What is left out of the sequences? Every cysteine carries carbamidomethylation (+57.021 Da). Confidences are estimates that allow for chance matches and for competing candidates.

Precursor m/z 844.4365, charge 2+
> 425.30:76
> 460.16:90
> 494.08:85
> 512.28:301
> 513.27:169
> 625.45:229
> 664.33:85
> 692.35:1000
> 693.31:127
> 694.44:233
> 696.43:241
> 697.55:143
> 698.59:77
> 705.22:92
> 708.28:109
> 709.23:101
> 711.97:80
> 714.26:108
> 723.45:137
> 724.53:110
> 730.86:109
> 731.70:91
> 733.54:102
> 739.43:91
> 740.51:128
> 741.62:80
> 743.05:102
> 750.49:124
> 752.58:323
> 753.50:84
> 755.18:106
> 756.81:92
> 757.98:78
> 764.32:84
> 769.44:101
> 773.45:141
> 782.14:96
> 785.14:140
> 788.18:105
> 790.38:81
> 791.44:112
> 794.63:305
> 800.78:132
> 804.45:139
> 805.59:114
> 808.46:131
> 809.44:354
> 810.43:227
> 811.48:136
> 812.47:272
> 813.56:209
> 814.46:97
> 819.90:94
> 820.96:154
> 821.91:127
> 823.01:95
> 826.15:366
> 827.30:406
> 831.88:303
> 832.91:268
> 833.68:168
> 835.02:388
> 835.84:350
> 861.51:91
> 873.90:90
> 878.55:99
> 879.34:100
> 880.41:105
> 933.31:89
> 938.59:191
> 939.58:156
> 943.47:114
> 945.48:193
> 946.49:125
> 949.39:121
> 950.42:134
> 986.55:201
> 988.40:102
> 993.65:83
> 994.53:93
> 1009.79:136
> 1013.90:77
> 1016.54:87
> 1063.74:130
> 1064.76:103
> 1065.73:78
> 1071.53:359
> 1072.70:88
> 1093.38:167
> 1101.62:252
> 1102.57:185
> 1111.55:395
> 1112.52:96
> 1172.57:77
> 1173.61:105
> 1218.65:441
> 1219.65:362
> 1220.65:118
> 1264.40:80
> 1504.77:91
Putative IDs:
1) AISDEAYELALSHIR	99%
Mods: none | Intensity explained: 19% | Backbone bonds with an ion: 9 of 14 | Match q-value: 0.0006 | Protein match: AAA+ ATPase domain-containing protein (KP509_22G054100, A0A8T2S842) | Location: 633-647 | Observed mass: 1686.858 Da | Stretches of unproven order: A1-I2, S3-E5, H13-R15
Fragment ions:
| m/z | ion |
|---|---|
| 835.02 | parent-H2O^2 |
| 809.44 | y7 |
| 752.58 | y13^2 |
| 512.28 | y4 |
| 1101.62 | y9 |
| 696.43 | y6 |
| 625.45 | y5 |
| 810.43 | y7 13C |
| 938.59 | y8 |
| 1102.57 | y9 13C |
| 697.55 | y6 13C |
| 879.34 | b8 |
| 1172.57 | y10 |
| 425.30 | y3 |

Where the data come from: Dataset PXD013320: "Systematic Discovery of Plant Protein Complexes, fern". Derived from Ceratopteris richardii. Sample conditions: run type: fraction series; material: frond extract; extract: native extract, size exclusion chromatography. Proteolysis was carried out with trypsin. Instrument: Orbitrap Fusion. Fragment m/z values are accurate only to about 0.5.